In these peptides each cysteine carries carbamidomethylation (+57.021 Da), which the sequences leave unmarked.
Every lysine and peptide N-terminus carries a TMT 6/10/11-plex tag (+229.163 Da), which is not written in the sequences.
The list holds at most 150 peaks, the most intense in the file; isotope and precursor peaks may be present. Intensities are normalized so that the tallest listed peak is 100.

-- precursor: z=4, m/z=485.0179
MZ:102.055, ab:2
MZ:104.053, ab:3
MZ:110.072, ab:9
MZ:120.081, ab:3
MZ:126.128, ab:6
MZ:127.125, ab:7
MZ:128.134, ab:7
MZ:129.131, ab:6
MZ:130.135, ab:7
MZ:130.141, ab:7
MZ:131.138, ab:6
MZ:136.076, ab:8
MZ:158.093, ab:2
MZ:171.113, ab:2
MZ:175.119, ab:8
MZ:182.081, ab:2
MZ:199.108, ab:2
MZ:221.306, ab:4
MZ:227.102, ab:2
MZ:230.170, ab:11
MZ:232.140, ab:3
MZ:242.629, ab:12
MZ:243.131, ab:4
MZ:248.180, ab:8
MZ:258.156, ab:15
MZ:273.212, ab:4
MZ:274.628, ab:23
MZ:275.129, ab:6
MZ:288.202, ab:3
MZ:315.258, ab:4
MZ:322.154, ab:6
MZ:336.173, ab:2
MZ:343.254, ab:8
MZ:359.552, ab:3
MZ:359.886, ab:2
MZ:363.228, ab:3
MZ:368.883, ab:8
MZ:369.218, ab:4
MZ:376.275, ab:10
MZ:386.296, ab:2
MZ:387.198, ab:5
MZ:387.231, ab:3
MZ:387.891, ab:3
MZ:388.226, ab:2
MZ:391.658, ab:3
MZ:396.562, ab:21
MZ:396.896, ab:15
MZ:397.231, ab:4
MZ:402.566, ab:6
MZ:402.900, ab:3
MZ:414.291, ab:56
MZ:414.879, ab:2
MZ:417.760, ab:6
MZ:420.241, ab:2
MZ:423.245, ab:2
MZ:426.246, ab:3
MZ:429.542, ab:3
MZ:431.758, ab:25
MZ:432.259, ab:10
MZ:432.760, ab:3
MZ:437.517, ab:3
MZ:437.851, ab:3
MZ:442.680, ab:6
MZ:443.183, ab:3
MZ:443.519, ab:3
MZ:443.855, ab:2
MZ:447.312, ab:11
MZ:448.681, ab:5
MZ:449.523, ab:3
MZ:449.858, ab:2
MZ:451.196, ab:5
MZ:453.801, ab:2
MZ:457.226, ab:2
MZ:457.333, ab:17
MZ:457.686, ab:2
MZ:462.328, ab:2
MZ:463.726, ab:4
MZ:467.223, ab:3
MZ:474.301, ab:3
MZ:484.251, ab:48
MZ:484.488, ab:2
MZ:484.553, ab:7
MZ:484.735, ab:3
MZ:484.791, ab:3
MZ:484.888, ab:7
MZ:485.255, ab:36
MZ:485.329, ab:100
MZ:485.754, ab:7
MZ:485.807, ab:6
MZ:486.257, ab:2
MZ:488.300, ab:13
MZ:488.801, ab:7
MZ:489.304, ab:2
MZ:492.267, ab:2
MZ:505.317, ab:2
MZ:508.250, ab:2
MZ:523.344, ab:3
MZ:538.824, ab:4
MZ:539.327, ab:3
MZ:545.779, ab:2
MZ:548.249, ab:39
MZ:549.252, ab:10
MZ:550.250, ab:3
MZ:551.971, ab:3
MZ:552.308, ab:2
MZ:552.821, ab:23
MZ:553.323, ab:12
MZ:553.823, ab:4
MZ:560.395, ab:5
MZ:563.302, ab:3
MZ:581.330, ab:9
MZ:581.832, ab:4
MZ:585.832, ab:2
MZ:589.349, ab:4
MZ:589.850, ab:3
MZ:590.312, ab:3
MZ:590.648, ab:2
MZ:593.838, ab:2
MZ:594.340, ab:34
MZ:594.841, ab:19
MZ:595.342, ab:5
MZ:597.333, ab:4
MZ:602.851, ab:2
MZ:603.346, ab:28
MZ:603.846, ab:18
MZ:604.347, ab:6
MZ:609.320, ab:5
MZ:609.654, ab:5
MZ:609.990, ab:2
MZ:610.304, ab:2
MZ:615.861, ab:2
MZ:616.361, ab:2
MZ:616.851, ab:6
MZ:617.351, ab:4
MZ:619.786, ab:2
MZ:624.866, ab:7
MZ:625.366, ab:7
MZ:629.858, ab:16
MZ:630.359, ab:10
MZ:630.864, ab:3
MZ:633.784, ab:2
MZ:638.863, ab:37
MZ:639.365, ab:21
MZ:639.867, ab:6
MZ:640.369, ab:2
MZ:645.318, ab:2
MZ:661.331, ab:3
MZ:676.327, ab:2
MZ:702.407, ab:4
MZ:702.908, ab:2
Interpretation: RIPEHLETALPEM[Oxidation]R
Certainty: 99%
Other possibilities: none close
PTMs: oxidation on M13
Molecular formula: C81[13C]4H142N23[15N]O25S
Matched intensity: 52%
Bonds covered: 10 of 13
Species: Oceanidesulfovibrio marinus
Residues whose order the peaks leave open: R1-E4
Fragment assignments:
- 484.251: y4-CH4SO+
- 548.249: y4+
- 638.863: b9++
- 594.340: b8-H2O++
- 603.346: b8++
- 431.758: b5++
- 274.628: y4++
- 552.821: b7++
- 639.365: b9++ 13C
- 594.841: b8-H2O++ 13C
- 603.846: b8++ 13C
- 629.858: b9-H2O++
- 258.156: y2-CH4SO+
- 488.300: b6++
- 242.629: y4-CH4SO++
- 553.323: b7++ 13C
- 230.170: intact tag
- 630.359: b9-H2O++ 13C
- 549.252: y4+ 13C
- 432.259: b5++ 13C
- 110.072: imm(H)
- 175.119: y1+
- 368.883: b7+++
- 130.135: reporter ion
- 127.125: reporter ion
- 488.801: b6++ 13C
- 130.141: reporter ion
- 128.134: reporter ion
- 126.128: reporter ion
- 275.129: y4++ 13C
- 131.138: reporter ion
- 322.154: y2+
- 402.566: b8+++
- 639.867: b9++ 13C2
- 604.347: b8++ 13C2
- 129.131: reporter ion
- 451.196: y3+
- 387.198: y3-CH4SO+
- 595.342: b8-H2O++ 13C2
- 553.823: b7++ 13C2
- 243.131: internal-LE
- 369.218: b7+++ 13C
- 597.333: y5-CH4SO+
- 550.250: y4+ 13C2
- 402.900: b8+++ 13C
- 630.864: b9-H2O++ 13C2
- 363.228: b4++
- 426.246: b9+++
- 661.331: y5+
- 432.760: b5++ 13C2
- 104.053: imm(M)
- 227.102: internal-PE
- 640.369: b9++ 13C3
- 199.108: internal-PE-CO
- 158.093: y1-NH3+
- 102.055: imm(E)
- 423.245: b5-NH3++
- 489.304: b6++ 13C2

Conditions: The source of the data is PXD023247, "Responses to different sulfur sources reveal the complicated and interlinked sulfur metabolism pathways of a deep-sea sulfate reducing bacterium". Sample: Oceanidesulfovibrio marinus. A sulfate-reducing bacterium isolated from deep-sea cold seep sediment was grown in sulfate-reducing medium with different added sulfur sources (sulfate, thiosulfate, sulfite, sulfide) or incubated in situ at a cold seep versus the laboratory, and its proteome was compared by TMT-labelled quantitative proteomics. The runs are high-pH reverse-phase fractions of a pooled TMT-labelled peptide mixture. Experimental condition: run type: fraction series; strain: CS1; material: cells. Protease for the digest: trypsin. MS/MS on Q Exactive Plus, fragmentation by HCD.